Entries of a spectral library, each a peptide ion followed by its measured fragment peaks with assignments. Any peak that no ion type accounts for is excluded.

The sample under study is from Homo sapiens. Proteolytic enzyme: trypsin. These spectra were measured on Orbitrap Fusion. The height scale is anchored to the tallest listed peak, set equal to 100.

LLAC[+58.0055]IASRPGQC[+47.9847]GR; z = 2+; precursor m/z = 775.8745
m=175.12 i=27 [y1]
m=199.18 i=29 [a2]
m=227.18 i=31 [b2]
m=232.14 i=33 [y2]
m=244.14 i=7 [internal-SR]
m=298.22 i=17 [b3]
m=346.15 i=14 [internal-LAC[+58.0055]]
m=383.14 i=16 [y3]
m=459.23 i=8 [b4]
m=660.31 i=11 [b12^2+]
m=665.27 i=100 [y6]
m=821.38 i=18 [y7]
m=886.49 i=53 [b8]
m=908.41 i=43 [y8]
m=979.44 i=47 [y9]
m=1092.53 i=18 [y10]
m=1253.54 i=10 [y11]
m=1324.58 i=14 [y12]
Conf.: highly likely, 90%